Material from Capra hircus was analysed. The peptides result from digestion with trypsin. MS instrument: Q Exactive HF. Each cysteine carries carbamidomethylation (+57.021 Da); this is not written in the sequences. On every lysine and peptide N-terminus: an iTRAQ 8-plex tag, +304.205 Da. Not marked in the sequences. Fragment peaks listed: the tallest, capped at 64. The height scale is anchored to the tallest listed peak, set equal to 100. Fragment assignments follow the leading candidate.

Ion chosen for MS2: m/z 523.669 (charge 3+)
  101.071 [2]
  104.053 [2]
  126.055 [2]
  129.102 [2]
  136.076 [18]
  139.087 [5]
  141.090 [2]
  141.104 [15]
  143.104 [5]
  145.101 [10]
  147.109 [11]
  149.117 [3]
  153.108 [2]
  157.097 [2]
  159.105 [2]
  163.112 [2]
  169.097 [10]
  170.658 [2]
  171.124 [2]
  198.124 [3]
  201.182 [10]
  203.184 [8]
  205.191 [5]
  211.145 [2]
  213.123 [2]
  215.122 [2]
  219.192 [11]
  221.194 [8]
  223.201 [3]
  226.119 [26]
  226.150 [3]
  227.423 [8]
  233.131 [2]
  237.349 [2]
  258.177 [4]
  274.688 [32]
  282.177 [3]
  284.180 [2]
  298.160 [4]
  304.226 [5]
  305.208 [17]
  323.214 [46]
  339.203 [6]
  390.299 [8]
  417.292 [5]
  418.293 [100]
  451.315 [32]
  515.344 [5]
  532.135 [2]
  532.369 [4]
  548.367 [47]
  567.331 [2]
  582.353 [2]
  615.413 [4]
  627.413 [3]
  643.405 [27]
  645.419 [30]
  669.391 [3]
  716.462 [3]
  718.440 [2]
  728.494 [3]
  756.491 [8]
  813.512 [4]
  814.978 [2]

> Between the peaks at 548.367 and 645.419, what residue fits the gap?
The separation is 97.052, consistent with proline (P) at residue mass 97.053.

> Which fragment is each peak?
101.071 imm. Q; 169.097 int PA; 198.124 int PQ-CO; 226.119 int PQ; 274.688 y2(2+); 282.177 int LPA; 305.208 intact tag; 323.214 y3(2+); 339.203 int PQL; 390.299 a1; 418.293 b1; 451.315 y1; 515.344 b2; 548.367 y2; 615.413 a3; 627.413 y3-H2O; 643.405 b3; 645.419 y3; 716.462 y4; 728.494 a4; 756.491 b4; 813.512 y5

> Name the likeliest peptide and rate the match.
LPQLPAPPK - 0.99

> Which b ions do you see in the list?
b1, b2, b3 and b4.